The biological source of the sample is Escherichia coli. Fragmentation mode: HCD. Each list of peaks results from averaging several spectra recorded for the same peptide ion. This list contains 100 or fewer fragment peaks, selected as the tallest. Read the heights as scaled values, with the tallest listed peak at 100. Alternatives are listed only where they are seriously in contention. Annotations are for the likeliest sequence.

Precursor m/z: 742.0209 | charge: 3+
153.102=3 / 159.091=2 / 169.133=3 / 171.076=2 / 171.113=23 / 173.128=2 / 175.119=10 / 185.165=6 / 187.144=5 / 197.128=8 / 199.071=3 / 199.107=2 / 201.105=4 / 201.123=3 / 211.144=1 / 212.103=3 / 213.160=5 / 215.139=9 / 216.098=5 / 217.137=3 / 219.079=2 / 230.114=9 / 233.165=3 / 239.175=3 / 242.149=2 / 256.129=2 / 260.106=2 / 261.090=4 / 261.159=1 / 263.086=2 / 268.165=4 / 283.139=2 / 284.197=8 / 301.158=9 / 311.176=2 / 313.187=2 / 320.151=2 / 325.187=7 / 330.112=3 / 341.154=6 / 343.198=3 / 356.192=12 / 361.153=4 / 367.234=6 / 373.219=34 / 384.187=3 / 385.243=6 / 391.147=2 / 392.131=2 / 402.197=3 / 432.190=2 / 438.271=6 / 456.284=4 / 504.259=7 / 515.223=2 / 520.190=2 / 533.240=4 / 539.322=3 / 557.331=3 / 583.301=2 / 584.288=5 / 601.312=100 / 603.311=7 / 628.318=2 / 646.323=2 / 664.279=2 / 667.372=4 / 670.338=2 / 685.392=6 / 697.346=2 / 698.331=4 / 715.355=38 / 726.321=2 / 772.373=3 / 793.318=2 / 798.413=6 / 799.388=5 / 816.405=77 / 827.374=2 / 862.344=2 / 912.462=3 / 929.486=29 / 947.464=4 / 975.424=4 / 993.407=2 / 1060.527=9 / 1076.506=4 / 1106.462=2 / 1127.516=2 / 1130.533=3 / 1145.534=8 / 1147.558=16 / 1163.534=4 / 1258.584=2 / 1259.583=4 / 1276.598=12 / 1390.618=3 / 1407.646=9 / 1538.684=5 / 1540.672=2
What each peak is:
- 175.119: y1
- 373.219: y3
- 504.259: y4
- 601.312: y5
- 301.158: y5²⁺
- 715.355: y6
- 816.405: y7
- 929.486: y8
- 1060.527: y9
- 1147.558: y10
- 1276.598: y11
- 1407.646: y12
- 1538.684: y13
- 171.113: b2
- 284.197: b3
- 385.243: b4
- 456.284: b5
- 557.331: b6
- 356.192: y3-NH3
- 583.301: y5-H2O
- 584.288: y5-NH3
- 697.346: y6-H2O
- 698.331: y6-NH3
- 912.462: y8-NH3
- 1130.533: y10-NH3
- 1258.584: y11-H2O
- 1259.583: y11-NH3
- 153.102: b2-H2O
- 367.234: b4-H2O
- 438.271: b5-H2O
- 539.322: b6-H2O
- 185.165: int(VI-CO)
- 187.144: int(IT-CO)
- 197.128: int(IT-H2O)
- 199.107: int(PT)
- 212.103: int(NP)
- 213.160: int(VI)
- 215.139: int(IT)
- 216.098: int(TN)
- 219.079: int(SM)
- 261.090: int(Q(+0.98)M)
- 263.086: int(MM)
- 392.131: int(Q(+0.98)MM)
Top hit: AVITATQ(+0.98)MMESMITNPMPTR
ID confidence: 99%
Modified residues: deamidation on Q7 | Formula: C92H158N24O31S4 | Theoretical neutral mass: 2223.0408 Da | Share of listed intensity explained: 74% | From protein: Pyruvate kinase II (pykA, P21599) | Protein positions: 279-298 | Taxon: Escherichia coli | Stretches of unproven order: A1-V2, P18-T19